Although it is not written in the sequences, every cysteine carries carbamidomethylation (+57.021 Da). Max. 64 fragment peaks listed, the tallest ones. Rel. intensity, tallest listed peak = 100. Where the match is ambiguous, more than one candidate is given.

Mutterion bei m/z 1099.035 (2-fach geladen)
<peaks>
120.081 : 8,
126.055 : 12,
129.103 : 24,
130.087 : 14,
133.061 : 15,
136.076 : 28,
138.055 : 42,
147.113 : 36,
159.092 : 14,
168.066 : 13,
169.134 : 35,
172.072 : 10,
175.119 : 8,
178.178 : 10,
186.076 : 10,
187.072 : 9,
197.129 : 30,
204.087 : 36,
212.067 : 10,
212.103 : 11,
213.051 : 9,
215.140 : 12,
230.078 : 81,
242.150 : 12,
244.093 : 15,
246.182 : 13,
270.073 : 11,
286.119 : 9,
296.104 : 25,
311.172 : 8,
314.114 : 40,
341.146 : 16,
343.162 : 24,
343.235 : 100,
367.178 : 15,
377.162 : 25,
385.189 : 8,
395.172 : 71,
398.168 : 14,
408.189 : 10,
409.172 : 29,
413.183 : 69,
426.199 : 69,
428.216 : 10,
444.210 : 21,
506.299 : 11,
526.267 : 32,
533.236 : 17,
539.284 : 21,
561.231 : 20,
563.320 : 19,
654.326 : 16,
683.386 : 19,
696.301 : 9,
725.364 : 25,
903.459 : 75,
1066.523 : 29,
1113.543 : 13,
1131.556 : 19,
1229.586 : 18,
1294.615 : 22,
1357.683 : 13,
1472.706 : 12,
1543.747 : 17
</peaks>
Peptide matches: no peptide assigned
Observed mass: 2196.055 Da

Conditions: Proteins were cut into peptides with trypsin. Fragmentation: HCD; instrument: Orbitrap Fusion Lumos.